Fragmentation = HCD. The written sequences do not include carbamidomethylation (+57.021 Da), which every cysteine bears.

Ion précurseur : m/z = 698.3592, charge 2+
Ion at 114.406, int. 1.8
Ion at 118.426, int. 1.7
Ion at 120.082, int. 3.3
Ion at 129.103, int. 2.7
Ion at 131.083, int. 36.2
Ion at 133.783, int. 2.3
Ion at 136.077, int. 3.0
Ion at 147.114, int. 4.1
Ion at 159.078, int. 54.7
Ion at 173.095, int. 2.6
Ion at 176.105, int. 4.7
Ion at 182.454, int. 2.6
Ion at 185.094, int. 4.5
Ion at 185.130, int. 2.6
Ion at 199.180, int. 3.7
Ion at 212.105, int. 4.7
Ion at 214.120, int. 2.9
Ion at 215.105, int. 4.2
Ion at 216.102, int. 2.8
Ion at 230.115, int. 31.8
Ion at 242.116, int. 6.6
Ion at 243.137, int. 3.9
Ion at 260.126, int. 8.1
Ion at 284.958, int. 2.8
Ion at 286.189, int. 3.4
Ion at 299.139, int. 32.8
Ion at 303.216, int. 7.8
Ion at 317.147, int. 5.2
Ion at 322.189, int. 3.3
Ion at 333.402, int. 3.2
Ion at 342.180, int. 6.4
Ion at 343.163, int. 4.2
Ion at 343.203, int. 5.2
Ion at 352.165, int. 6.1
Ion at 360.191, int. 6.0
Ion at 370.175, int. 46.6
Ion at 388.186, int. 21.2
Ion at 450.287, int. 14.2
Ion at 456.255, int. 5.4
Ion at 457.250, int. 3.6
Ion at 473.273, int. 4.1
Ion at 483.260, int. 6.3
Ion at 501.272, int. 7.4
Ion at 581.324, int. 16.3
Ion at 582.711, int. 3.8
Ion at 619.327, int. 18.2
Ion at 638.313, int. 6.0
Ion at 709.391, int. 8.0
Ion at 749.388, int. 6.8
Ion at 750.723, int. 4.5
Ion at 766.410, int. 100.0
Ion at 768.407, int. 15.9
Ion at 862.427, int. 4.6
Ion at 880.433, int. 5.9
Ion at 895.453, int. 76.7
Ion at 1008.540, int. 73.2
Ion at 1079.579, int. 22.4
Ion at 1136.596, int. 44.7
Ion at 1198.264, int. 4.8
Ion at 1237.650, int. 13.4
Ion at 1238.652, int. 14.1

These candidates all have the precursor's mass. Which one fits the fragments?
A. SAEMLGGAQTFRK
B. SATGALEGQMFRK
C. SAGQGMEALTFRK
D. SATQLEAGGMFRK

B, peptide SATGALEGQMFRK.

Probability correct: 99%
Ion assignments: imm(F) at 120.082 | y1-H2O at 129.103 | a2 at 131.083 | y1 at 147.114 | b2 at 159.078 | internal AT at 173.095 | internal AL at 185.130 | internal ATG-H2O at 212.105 | internal ATG at 230.115 | b3-H2O at 242.116 | internal LE at 243.137 | b3 at 260.126 | y2-NH3 at 286.189 | b4-H2O at 299.139 | y2 at 303.216 | b4 at 317.147 | internal TGAL at 343.203 | a5 at 360.191 | b5-H2O at 370.175 | b5 at 388.186 | y3 at 450.287 | a6 at 473.273 | b6-H2O at 483.260 | b6 at 501.272 | y4 at 581.324 | y11^2+ at 619.327 | y5 at 709.391 | y6-NH3 at 749.388 | y6 at 766.410 | y7 at 895.453 | y8 at 1008.540 | y9 at 1079.579 | y10 at 1136.596 | y11 at 1237.650 | y11 M+1 at 1238.652